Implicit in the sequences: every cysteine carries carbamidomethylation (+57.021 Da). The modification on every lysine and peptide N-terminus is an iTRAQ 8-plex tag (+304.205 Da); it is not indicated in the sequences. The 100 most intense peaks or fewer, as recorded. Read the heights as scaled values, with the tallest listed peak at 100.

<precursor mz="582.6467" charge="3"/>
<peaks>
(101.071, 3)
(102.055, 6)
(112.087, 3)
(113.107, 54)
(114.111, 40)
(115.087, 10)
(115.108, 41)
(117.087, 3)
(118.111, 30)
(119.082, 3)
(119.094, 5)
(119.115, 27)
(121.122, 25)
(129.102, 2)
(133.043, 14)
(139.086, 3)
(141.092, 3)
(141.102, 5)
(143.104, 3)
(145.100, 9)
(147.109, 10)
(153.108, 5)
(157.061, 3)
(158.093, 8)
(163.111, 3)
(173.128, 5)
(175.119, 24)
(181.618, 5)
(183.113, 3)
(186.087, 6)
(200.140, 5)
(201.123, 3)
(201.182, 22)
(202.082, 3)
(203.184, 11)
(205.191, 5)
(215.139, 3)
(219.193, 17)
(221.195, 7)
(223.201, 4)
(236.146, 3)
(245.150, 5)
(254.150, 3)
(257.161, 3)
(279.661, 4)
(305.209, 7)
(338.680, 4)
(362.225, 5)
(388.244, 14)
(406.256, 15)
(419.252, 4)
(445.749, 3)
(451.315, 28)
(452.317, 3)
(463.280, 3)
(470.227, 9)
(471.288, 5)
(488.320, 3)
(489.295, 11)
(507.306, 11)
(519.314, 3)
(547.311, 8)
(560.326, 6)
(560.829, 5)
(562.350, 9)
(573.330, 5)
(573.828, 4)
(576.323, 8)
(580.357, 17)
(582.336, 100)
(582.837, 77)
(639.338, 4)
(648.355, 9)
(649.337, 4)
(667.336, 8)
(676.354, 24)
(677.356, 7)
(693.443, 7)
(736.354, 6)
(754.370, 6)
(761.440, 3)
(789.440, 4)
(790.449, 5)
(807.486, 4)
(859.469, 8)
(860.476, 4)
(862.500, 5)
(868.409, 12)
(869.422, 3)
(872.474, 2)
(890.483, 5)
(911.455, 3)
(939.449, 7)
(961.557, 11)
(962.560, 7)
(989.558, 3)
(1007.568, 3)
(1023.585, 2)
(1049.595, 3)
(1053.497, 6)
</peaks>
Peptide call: TTCSNANLEK
Posterior probability: 99%
PTMs: only the fixed ones | Formula: C58[13C]14H124N20[15N]2O25S | Theoretical neutral mass: 1744.9239 Da | Precursor mass error: -3.2 ppm | Matched intensity: 41% | Bonds covered: 9 of 9 | Neutral mass: 1744.918 Da | Order taken from the database: none
What each peak is:
| m/z | ion |
|---|---|
| 451.315 | y1 |
| 580.357 | y2 |
| 693.443 | y3 |
| 807.486 | y4 |
| 406.256 | b1 |
| 507.306 | b2 |
| 667.336 | b3 |
| 754.370 | b4 |
| 868.409 | b5 |
| 939.449 | b6 |
| 1053.497 | b7 |
| 562.350 | y2-H2O |
| 790.449 | y4-NH3 |
| 489.295 | b2-H2O |
| 736.354 | b4-H2O |
| 639.338 | a3 |
| 911.455 | a6 |
| 102.055 | imm. E |
| 133.043 | imm. C(cam) |
| 305.209 | whole tag |
| 113.107 | tag reporter |
| 114.111 | tag reporter |
| 115.108 | tag reporter |
| 118.111 | tag reporter |
| 119.115 | tag reporter |
| 121.122 | tag reporter |
| 452.317 | y1 13C |

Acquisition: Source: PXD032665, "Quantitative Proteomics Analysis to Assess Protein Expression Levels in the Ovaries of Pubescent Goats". The sample was obtained from Capra hircus. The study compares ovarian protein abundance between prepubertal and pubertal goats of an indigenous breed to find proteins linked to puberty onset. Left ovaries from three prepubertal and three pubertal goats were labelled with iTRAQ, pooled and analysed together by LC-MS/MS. Experimental condition: strain: Anhui white goat; material: ovary; itraq mix: prepubertal and pubertal ovaries. Protease: trypsin. Run on Q Exactive HF.